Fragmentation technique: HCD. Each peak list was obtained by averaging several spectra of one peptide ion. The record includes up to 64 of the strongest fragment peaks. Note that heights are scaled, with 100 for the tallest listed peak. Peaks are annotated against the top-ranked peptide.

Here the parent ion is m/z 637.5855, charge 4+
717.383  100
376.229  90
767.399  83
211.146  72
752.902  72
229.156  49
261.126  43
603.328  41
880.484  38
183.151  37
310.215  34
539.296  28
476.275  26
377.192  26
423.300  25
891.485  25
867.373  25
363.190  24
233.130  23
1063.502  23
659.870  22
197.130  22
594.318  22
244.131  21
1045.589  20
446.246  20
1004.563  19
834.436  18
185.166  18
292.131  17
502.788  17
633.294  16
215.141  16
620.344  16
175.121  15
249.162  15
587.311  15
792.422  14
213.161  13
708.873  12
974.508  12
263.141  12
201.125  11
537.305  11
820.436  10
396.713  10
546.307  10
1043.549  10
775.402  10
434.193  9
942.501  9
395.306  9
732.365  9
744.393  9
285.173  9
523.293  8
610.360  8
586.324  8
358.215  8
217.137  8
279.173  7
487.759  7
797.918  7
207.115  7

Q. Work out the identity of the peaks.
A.
y3 +SEK 363.190
y4 +L 476.275
y6 +YQ 767.399
y7 +L 880.484
y8 +Y 1043.549
b7 792.422
b7(2+) 396.713
b8 +V 891.485
b8(2+) 446.246
b9 +L 1004.563
b9(2+) 502.788
b10(2+) +S 546.307
b11(2+) +N 603.328
b12(2+) +L 659.870
b13(2+) +D 717.383
b14(2+) +A 752.902
b15(2+) +Y 834.436
b16(3+) +L 594.318
y5-H2O 586.324
y5-NH3 587.311
b10-H2O(2+) 537.305
b13-NH3(2+) 708.873
b14-NH3(2+) 744.393
int. VL-CO 185.166
int. LS 201.125
int. VL 213.161
int. YQ 292.131

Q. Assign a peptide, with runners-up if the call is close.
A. AAQIRDHVLSNLDAYLYQLSEK 99%

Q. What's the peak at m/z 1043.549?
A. At m/z 1043.549 the ion is y8, which denotes the last 8 residues (YLYQLSEK), charge 1+.

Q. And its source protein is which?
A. Uncharacterized electron transport protein YkgF (ykgF, P77536), residues 55 to 76.

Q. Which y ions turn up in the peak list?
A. y3, y4, y6, y7 and y8.

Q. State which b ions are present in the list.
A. b7, b8, b9, b10, b11, b12, b13, b14, b15 and b16.